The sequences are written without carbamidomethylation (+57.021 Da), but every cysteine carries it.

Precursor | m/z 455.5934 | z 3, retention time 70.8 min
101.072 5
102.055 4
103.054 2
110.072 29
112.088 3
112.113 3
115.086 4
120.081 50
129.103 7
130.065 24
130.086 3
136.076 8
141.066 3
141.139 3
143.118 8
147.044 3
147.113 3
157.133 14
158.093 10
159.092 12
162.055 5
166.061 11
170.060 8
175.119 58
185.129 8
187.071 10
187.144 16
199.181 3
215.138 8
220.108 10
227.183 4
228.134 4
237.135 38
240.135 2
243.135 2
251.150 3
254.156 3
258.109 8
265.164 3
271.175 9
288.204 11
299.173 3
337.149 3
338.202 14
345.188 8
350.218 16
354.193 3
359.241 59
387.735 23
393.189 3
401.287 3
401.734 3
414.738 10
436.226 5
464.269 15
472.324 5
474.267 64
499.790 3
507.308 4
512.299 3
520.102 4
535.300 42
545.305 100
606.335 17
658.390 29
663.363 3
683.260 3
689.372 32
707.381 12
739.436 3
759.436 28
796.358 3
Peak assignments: imm. H = 110.072 | imm. R-NH3 = 112.088 | internal LA-CO = 157.133 | y1-NH3 = 158.093 | y1 = 175.119 | internal LA = 185.129 | internal AD = 187.071 | internal TL-CO = 187.144 | internal TL = 215.138 | internal LN = 228.134 | b2 = 237.135 | internal HL = 251.150 | internal ADA = 258.109 | y2-NH3 = 271.175 | y2 = 288.204 | internal LNA = 299.173 | b7-H2O++ = 345.188 | b3 = 350.218 | b7++ = 354.193 | y3 = 359.241 | b8-H2O++ = 401.734 | y4 = 474.267 | a5 = 507.308 | b5 = 535.300 | y5 = 545.305 | b6 = 606.335 | y6 = 658.390 | b7-H2O = 689.372 | b7 = 707.381 | y7 = 759.436
Assignment: VHLNAATLADALR
Match probability: 99%
Other candidates: n/a
Elemental formula: C59H101N19O18
Calculated monoisotopic mass: 1363.7572 Da
From protein: Glycine dehydrogenase (decarboxylating) (gcvP, A1B4J2)
Position in protein: 360-372
Observed mass: 1363.758 Da
Residues whose order the peaks leave open: V1-H2, N4-A5

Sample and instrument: Sample from Paracoccus denitrificans PD1222. Sample conditions: strain: PD1222; material: cells; time: mid-exponential phase; extract: SDS lysate, tryptic peptides (SP3). The digestion used trypsin. Analysis was carried out on Q Exactive.